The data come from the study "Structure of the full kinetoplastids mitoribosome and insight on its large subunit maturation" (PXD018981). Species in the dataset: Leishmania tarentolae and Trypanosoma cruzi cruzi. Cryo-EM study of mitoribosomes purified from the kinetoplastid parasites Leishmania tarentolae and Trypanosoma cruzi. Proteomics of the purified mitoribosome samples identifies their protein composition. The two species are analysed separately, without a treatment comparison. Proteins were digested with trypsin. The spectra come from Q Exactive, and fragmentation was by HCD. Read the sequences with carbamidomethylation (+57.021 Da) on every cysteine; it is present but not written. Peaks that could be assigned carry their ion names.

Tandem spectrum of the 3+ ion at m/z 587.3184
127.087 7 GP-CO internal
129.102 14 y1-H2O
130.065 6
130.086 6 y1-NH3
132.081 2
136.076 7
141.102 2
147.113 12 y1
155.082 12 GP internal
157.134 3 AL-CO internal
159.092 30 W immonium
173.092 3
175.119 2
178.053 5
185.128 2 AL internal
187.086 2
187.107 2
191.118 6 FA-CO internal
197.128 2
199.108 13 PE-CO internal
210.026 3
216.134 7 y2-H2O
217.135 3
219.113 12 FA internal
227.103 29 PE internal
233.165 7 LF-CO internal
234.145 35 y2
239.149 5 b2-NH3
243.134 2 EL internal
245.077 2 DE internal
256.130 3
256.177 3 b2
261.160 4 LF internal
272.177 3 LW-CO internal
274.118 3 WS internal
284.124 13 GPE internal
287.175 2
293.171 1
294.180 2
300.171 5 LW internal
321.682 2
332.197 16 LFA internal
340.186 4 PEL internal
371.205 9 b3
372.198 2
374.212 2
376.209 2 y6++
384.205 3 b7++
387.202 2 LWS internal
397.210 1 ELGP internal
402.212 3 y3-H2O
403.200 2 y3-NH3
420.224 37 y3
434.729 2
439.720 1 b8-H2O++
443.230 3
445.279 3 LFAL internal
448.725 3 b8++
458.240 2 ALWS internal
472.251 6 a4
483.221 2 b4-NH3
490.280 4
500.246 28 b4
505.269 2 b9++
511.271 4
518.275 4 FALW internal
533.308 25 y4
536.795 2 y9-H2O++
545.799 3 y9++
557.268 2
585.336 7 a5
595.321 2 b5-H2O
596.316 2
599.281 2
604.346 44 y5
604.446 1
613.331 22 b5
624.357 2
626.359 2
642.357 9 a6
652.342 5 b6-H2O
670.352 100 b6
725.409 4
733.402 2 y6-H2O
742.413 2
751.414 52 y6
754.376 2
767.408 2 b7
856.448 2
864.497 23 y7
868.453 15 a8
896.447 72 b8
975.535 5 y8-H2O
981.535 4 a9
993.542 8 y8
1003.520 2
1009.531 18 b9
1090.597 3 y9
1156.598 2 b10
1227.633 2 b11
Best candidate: VRDELGPELFALWSK
Chance of being right: 0.99
Matched intensity: 90% | Bond coverage: 13 of 14 | Measured neutral mass: 1758.933 Da | Residues the ladder does not order: V1-R2